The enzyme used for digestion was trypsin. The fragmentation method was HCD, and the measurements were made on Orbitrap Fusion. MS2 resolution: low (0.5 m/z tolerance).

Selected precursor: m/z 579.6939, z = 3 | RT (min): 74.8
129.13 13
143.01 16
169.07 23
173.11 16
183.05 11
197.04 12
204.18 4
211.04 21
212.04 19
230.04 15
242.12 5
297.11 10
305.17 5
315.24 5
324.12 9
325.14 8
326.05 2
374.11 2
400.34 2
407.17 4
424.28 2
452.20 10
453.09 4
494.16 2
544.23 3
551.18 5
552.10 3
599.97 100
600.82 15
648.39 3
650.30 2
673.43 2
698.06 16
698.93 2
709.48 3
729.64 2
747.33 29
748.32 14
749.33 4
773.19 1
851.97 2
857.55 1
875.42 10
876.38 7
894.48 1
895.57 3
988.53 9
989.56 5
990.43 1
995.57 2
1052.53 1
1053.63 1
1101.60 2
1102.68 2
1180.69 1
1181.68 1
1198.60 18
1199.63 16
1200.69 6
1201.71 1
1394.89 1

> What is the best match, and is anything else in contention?
AASIPVPLIKPVVFTGK (0.99)

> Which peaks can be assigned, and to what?
b2 143.01 | y2 204.18 | b3 230.04 | y3 305.17 | y4 452.20 | y4 13C 453.09 | b11^2 544.23 | y11^2 599.97 | y6 650.30 | y13^2 698.06 | y7 747.33 | y7 13C 748.32 | y8 875.42 | y8 13C 876.38 | y9 988.53 | y9 13C 989.56 | y10 1101.60 | y10 13C 1102.68 | y11 1198.60 | y11 13C 1199.63 | y13 1394.89

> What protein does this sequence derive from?
Dihydrolipoamide acetyltransferase component of pyruvate dehydrogenase complex (XELAEV_18025465mg, A0A974D1Q3), residues 345 to 361 (other genes whose proteins hold it: 1).